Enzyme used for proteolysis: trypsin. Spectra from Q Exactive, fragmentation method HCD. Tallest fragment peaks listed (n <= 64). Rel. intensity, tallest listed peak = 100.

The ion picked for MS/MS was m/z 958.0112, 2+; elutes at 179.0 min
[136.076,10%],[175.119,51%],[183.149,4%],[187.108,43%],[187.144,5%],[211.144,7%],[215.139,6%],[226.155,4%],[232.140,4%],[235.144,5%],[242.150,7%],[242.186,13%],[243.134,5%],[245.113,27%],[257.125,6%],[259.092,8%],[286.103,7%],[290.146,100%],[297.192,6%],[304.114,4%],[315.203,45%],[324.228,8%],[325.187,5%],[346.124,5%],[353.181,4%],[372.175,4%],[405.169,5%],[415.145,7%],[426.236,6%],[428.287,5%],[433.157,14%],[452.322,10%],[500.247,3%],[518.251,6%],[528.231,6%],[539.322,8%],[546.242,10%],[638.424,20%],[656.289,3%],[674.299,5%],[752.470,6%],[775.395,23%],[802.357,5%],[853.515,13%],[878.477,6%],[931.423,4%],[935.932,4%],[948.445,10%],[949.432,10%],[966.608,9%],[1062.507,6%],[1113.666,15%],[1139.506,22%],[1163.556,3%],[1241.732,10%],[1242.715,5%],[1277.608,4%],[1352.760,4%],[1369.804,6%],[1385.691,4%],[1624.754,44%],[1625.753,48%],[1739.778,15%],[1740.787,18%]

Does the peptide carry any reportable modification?
None to report.

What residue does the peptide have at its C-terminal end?
A (alanine).

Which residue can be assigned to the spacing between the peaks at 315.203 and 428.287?
Here the gap is 113.084, a match for leucine or isoleucine (L/I) with its residue mass of 113.084.

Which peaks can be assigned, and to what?
187.11  y2 +PA
315.20  y3 +K
428.29  y4 +I
638.42  y6 +PI
752.47  y7 +N
853.52  y8 +T
966.61  y9 +I
1113.67  y10 +F
1241.73  y11 +Q
304.11  b3 +SSE
433.16  b4 +E
546.24  b5 +L
674.30  b6 +Q
802.36  b7 +Q
949.43  b8 +F
1062.51  b9 +I
1163.56  b10 +T
1277.61  b11 +N
297.19  y3-H2O
1352.76  y12-NH3
286.10  b3-H2O
415.15  b4-H2O
528.23  b5-H2O
656.29  b6-H2O
931.42  b8-H2O
324.23  internal PII
325.19  internal NPI
346.12  internal SEE
372.18  internal EEL
426.24  internal ITNP
452.32  internal PIIK

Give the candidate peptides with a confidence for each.
1. SSEELQQFITNPIIKPA - almost certain, 99%

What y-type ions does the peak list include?
y2, y3, y4, y6, y7, y8, y9, y10 and y11.

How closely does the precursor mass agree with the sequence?
Calculation gives m/z 958.0122, hence an error of -1.0 ppm.

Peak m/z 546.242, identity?
m/z 546.242, ion b5, the first 5 residues (SSEEL), charge 1+.

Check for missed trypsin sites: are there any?
There are none.